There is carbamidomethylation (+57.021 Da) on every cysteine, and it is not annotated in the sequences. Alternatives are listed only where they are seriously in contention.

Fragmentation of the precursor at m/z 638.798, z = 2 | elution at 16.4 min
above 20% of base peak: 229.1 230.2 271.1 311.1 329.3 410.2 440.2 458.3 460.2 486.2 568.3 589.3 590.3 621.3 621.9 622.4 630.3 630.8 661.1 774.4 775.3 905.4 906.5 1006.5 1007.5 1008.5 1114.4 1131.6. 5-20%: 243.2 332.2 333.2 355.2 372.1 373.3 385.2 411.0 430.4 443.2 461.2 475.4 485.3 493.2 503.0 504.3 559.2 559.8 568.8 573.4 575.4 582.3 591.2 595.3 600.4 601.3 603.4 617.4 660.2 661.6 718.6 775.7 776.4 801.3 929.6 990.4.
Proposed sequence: AAGATMNAEQNAK
Conf.: very high
Also possible: -
PTMs: none; Elemental formula: C50H85N17O20S; Monoisotopic mass: 1275.5877 Da; Matched intensity: 18%; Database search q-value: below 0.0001; Taxon: Prymnesium parvum; Stretches of unproven order: A2-A4, N11-K13
Fragment matches: y3 (332.2), y4 (460.2), y5 (589.3), y7 (774.4), y8 (905.4), y9 (1006.5), y12²⁺ (603.4), b4 (271.1), b5 (372.1), b7 (617.4), y4-NH3 (443.2), b6-H2O (485.3), a4 (243.2), y6 or a8 (660.2)

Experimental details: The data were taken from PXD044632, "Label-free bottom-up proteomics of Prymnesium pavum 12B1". Species of origin: Prymnesium parvum. Sample conditions: strain: 12B1; material: lyophilized cell pellet; extract: tryptic peptides (urea/SDS lysate). Proteolytic enzyme: trypsin. Data were collected with CID fragmentation on Orbitrap Fusion. The fragment scans are low resolution (about ±0.5 m/z).